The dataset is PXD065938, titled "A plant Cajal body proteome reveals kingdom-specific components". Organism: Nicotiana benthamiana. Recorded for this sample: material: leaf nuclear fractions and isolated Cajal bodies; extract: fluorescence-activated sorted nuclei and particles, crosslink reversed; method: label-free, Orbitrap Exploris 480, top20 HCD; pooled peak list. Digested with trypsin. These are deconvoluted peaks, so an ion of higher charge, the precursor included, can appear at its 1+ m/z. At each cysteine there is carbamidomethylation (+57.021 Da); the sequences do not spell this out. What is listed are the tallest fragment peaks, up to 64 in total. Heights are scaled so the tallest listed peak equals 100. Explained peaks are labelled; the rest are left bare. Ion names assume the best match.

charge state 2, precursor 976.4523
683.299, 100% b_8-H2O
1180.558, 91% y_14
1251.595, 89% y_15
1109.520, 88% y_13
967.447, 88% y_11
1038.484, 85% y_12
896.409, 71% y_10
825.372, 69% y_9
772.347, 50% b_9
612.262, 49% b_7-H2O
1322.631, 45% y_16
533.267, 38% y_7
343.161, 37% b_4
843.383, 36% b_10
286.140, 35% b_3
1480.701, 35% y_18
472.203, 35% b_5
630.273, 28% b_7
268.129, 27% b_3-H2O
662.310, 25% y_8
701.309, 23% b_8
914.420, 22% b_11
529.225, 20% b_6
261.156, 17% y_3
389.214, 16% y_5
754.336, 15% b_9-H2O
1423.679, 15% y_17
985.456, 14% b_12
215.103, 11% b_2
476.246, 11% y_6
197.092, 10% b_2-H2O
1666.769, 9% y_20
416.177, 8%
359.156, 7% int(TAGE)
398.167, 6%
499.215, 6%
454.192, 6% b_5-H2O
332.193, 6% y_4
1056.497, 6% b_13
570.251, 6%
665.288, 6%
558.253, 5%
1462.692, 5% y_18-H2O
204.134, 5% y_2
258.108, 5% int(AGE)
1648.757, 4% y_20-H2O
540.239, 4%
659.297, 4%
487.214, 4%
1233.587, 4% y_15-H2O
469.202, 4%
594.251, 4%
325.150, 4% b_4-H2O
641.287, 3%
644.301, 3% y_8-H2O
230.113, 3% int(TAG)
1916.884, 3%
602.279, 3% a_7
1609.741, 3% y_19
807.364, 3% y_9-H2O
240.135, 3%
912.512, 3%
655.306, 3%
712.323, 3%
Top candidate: (ac)-ATAGEGTAAAAAAAYEGSGAGGK
Est. probability: 0.99
Alternative assignments: n/a
Modifications: acetylation on the N-terminus | Molecular formula: C80H126N24O33 | Monoisotopic mass: 1950.8919 Da | Precursor error: -1.0 ppm | Backbone bonds with an ion: 20 of 22 | Protein match: Nuclear pore complex protein Nup136b (NbNup136b, W6JLY3) | Residues: 2-24 | Observed mass: 1950.890 Da | Order not shown by the fragments: A1-T2, G22-K23